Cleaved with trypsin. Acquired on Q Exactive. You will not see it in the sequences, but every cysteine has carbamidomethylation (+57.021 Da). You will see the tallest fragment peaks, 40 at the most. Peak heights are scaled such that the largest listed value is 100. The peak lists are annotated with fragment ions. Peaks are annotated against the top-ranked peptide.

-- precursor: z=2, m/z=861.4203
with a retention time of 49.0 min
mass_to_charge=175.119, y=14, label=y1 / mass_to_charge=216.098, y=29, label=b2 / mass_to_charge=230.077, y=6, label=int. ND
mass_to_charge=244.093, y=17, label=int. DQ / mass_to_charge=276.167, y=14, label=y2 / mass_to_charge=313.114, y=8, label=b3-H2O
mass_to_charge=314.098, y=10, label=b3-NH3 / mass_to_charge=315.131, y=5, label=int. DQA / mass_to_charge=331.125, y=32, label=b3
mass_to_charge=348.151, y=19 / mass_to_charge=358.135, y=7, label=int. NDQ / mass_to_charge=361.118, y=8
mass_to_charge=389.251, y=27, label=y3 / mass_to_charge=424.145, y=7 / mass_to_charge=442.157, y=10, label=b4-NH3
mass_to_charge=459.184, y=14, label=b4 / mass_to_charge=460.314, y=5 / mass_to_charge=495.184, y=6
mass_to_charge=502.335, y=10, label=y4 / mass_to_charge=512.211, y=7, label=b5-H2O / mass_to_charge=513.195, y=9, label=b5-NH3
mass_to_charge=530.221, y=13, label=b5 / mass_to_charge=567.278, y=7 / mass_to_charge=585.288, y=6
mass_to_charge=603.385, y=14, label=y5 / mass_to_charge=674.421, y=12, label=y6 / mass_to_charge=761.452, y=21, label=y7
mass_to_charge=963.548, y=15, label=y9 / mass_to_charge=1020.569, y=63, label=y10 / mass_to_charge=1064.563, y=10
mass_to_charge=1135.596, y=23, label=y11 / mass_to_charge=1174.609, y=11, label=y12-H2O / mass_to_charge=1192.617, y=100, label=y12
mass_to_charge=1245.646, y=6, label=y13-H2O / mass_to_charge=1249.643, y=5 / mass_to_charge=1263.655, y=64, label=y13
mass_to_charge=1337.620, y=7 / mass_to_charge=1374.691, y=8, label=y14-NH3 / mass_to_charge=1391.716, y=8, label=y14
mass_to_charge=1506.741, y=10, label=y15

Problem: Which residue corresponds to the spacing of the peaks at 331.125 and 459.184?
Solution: The interval measures 128.059 and matches glutamine (Q), residue mass 128.059.

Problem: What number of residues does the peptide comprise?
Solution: Number of residues: 17.

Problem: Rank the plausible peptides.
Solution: TNDQAGDGTTSATILTR
Confidence in the match: confident, 99%